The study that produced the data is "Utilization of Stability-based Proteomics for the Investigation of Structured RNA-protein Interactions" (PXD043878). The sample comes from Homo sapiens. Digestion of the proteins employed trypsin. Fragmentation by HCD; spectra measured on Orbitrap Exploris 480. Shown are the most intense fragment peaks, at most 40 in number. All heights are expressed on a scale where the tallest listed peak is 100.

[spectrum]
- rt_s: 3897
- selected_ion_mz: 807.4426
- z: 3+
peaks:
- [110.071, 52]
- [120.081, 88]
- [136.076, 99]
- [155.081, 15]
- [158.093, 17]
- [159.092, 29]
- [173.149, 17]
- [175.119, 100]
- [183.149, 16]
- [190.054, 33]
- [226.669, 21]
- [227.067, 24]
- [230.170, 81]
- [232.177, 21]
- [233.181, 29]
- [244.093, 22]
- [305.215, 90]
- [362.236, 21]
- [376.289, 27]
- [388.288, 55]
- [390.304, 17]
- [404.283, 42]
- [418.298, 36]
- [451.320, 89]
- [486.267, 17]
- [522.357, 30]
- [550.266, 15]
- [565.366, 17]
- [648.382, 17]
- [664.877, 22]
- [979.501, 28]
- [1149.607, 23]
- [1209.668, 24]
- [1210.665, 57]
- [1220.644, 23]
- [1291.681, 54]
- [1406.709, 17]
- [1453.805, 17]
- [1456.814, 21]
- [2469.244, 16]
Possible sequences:
- (+304.21)-GYGK(+304.21)DAAGIAMEAIAFAR, 99%
Monoisotopic mass: 2419.3179 Da; Explained intensity: 46%; Species: Homo sapiens; Precursor neutral mass: 2419.306 Da; Residues the ladder does not order: Y2-K4, A10-E12, A13-A17
Annotated peaks:
| m/z | ion |
|---|---|
| 120.081 | imm F |
| 136.076 | imm Y |
| 158.093 | y1-NH3+ |
| 175.119 | y1+ |
| 305.215 | cleaved tag |
| 362.236 | b1+ |
| 648.382 | y6+ |
| 664.877 | b8++ |
| 979.501 | y9+ |
| 1149.607 | y11+ |
| 1210.665 | prec++ |
| 1220.644 | y12+ |
| 1291.681 | y13+ |
| 1406.709 | y14+ |